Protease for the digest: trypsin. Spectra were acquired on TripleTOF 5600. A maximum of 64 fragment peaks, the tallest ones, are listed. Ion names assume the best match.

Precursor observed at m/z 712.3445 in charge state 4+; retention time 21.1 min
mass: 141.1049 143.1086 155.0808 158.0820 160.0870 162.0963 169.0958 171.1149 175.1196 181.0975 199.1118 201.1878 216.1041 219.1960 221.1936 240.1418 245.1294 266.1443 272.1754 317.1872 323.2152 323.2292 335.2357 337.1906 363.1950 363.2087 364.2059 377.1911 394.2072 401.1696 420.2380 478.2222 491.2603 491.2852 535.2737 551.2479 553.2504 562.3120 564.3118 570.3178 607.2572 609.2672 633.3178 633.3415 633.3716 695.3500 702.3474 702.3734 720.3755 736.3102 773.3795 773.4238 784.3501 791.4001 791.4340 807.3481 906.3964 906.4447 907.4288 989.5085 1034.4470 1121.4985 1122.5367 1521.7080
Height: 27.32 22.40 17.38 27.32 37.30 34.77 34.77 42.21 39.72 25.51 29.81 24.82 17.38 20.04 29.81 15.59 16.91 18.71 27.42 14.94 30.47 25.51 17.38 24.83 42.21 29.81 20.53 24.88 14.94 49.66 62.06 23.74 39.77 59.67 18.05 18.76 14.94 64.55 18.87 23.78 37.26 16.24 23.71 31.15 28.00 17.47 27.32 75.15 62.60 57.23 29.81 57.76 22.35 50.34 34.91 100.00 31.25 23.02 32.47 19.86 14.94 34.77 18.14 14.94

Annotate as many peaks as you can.
y1: 175.1196
y3: 363.1950
b1: 420.2380
y4: 478.2222
b2: 491.2852
b3: 562.3120
y5: 607.2572
b4: 633.3415
b5-H2O: 702.3734
b5: 720.3755
y6: 736.3102
b6-H2O: 773.4238
b6: 791.4340
y7: 807.3481
y8: 906.3964
b8: 989.5085
y10: 1121.4985

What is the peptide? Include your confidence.
[iTRAQ8plex]-DAAASAPTPAPAPTSDSQVAEEDTSR, probability 0.99

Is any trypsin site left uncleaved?
Zero.

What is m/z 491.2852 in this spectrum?
m/z 491.2852 represents b2, namely the first 2 residues (DA), charge 1+.

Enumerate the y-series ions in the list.
y1, y3, y4, y5, y6, y7, y8 and y10.